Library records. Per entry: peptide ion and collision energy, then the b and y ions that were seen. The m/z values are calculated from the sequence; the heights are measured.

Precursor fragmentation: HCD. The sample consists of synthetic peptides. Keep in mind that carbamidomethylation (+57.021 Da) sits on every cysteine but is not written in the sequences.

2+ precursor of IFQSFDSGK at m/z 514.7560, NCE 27
147.113; 2% <y1> / 204.134; 3% <y2> / 261.160; 38% <b2> / 277.134; 1% <y5²⁺> / 291.166; 14% <y3> / 384.680; 8% <y7²⁺> / 389.218; 8% <b3> / 406.193; 7% <y4> /
458.214; 19% <y8²⁺> / 476.250; 2% <b4> / 553.262; 12% <y5> / 640.294; 64% <y6> / 738.346; 1% <b6> / 768.352; 100% <y7> / 915.421; 52% <y8>

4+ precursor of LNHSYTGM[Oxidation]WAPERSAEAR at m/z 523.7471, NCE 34
175.119; 9% <y1> / 228.134; 2% <b2> / 246.156; 28% <y2> / 305.826; 3% <y8³⁺> / 345.188; 6% <y6²⁺> / 365.193; 4% <b3> / 375.199; 1% <y3> / 387.182; 2% <b7²⁺> /
409.709; 2% <y7²⁺> / 446.236; 2% <y4> / 452.225; 3% <b4> / 458.236; 100% <y8²⁺> / 460.700; 2% <b8²⁺> / 493.233; 1% <y13³⁺> / 493.754; 55% <y9²⁺> / 533.268; 5% <y5> /
553.740; 1% <b9²⁺> / 586.794; 77% <y10²⁺> / 615.289; 2% <b5> / 660.299; 5% <y17³⁺> / 660.312; 5% <y11²⁺> / 688.822; 6% <y12²⁺> / 716.336; 3% <b6> / 739.346; 1% <y13²⁺> /
773.358; 11% <b7> / 864.394; 1% <y15²⁺> / 920.393; 10% <b8>

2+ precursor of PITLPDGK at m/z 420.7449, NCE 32
147.113; 5% <y1> / 204.134; 32% <y2> / 211.144; 16% <b2> / 312.192; 12% <b3> / 319.161; 10% <y3> / 416.214; 100% <y4> / 425.276; 3% <b4> / 529.298; 8% <y5> /
630.346; 25% <y6> / 743.430; 12% <y7>

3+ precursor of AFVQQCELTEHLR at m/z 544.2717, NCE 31
175.119; 27% <y1> / 219.113; 100% <b2> / 288.203; 24% <y2> / 318.181; 12% <b3> / 328.180; 5% <y5²⁺> / 384.722; 13% <y6²⁺> / 425.262; 45% <y3> / 529.258; 38% <y8²⁺> /
554.305; 35% <y4> / 593.288; 40% <y9²⁺> / 655.352; 81% <y5> / 657.317; 36% <y10²⁺> / 706.851; 85% <y11²⁺> / 768.436; 49% <y6> / 897.479; 34% <y7> / 1057.510; 53% <y8> /
1185.568; 38% <y9>